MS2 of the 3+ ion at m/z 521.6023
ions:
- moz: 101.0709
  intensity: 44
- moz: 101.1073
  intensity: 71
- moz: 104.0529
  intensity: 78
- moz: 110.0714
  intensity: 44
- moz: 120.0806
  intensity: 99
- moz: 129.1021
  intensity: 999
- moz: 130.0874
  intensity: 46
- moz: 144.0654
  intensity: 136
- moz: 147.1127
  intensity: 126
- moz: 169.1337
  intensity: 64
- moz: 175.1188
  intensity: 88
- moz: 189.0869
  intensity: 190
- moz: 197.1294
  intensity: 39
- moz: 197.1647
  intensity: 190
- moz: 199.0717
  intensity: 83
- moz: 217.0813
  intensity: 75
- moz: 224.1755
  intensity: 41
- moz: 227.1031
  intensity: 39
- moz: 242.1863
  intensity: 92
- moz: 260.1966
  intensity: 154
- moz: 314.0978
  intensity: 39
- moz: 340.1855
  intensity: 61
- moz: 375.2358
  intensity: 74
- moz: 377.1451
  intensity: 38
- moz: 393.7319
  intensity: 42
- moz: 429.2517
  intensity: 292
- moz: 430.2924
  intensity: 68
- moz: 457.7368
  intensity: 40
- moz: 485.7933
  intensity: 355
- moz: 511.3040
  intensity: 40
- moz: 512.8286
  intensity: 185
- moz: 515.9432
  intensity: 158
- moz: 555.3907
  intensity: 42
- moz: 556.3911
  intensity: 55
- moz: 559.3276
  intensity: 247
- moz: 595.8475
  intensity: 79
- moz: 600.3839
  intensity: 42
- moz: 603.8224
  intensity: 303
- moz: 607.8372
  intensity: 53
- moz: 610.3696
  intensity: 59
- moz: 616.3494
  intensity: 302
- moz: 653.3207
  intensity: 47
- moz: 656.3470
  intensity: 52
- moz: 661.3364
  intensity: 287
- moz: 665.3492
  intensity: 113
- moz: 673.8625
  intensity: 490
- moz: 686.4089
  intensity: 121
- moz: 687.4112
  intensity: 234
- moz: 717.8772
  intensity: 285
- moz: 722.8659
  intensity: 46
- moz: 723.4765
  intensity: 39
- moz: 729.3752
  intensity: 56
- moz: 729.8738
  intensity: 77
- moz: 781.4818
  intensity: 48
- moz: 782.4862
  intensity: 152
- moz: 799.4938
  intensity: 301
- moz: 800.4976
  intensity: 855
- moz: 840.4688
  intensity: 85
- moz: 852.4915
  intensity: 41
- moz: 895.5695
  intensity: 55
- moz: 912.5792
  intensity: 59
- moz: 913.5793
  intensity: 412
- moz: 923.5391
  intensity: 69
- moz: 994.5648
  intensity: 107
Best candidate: DTDNFIALQDRVR, 0.99
Mods: none
Elemental formula: C66H107N21O23
Precursor mass error: +0.1 ppm
Cleavages seen: 8 of 12
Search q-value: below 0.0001
Species: Akkermansia muciniphila
Observed mass: 1561.785 Da
Annotated peaks: 101.0709 [Q immonium], 120.0806 [F immonium], 175.1188 [y1], 189.0869 [a2], 199.0717 [b2-H2O], 217.0813 [b2], 314.0978 [b3-H2O], 377.1451 [DNF internal], 393.7319 [y6^2], 429.2517 [y7^2], 430.2924 [y3], 485.7933 [y8^2], 559.3276 [y9^2], 607.8372 [y10-NH3^2], 616.3494 [y10^2], 656.3470 [y5-NH3], 665.3492 [y11-NH3^2], 673.8625 [y11^2], 840.4688 [y7-NH3]
Further peaks fit a co-eluting peptide: KILSLPELK [z=2] - 147.1127 [y1], 242.1863 [b2], 260.1966 [y2], 555.3907 [b5], 686.4089 [y6], 781.4818 [b7], 799.4938 [y7], 912.5792 [y8]

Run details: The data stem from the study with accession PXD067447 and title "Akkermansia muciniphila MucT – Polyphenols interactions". Species sampled: Akkermansia muciniphila ATCC BAA-835. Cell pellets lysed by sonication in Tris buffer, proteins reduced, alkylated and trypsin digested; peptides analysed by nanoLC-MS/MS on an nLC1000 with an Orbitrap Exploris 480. Protein digestion was performed with trypsin. Instrument: Orbitrap Exploris 480 (fragmentation by HCD).